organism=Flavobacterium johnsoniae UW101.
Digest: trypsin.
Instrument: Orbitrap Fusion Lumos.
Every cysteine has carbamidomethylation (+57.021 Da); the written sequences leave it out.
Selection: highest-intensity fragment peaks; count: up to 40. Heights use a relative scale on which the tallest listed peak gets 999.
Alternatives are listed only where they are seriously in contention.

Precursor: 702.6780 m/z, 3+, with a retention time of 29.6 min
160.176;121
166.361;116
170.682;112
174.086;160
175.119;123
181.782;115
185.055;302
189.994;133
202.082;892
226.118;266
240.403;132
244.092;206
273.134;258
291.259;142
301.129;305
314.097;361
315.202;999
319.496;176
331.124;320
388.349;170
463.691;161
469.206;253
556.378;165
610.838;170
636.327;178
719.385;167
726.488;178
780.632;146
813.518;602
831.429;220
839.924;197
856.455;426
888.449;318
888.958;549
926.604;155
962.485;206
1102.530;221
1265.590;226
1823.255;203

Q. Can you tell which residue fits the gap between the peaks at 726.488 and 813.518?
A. The match is serine (S): gap 87.030, residue mass 87.032.

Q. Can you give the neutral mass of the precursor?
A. Mass (neutral) 2105.012 Da, computed as (m/z − 1.00728) × 3.

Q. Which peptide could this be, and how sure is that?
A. SNEPQNESM[+15.9949]M[+15.9949]ISAVKLPAK (confident)

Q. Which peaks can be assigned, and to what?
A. a2 at 174.086; b2-NH3 at 185.055; b2 at 202.082; internal PQ at 226.118; internal NE at 244.092; b3-NH3 at 314.097; y3 at 315.202; b3 at 331.124; internal NEPQ at 469.206; y5 at 556.378; y11^2 at 610.838; y7 at 726.488; y8 at 813.518; y15^2 at 839.924; y16-CH4SO^2 at 856.455; y16^2 at 888.449; y16^2 isotope at 888.958; y9 at 926.604